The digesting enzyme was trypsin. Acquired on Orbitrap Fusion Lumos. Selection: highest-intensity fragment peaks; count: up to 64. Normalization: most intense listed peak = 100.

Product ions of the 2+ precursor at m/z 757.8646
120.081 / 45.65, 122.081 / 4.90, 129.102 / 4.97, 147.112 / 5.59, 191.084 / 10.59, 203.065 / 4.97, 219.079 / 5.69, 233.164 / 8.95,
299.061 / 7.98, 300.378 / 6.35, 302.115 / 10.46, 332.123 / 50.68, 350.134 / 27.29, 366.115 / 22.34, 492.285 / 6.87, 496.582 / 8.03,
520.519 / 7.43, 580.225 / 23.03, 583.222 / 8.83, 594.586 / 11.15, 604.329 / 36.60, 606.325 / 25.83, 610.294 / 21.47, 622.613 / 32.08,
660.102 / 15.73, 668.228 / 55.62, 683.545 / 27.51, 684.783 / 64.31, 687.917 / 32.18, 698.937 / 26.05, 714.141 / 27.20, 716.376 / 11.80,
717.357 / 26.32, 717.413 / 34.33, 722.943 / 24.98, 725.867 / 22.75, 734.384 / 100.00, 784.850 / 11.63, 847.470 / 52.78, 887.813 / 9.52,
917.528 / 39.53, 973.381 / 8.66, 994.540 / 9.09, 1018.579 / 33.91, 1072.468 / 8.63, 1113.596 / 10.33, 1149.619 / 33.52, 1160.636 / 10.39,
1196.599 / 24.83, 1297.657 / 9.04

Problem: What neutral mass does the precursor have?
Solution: Neutral mass = 2 × (m/z − 1.00728) = 1513.715 Da.

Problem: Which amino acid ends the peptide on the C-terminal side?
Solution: Lysine, written K.

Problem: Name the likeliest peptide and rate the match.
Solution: M[Oxidation]AM[Oxidation]MTSIITDLQK
Confidence: 99%
Runners-up: -

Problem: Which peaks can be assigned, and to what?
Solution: 147.112 (y1); 604.329 (y5); 717.413 (y6); 917.528 (y8); 1018.579 (y9); 1149.619 (y10); 219.079 (b2); 366.115 (b3); 129.102 (y1-H2O); 302.115 (b3-CH4SO); 191.084 (a2); 725.867 (prec-CH4SO^2)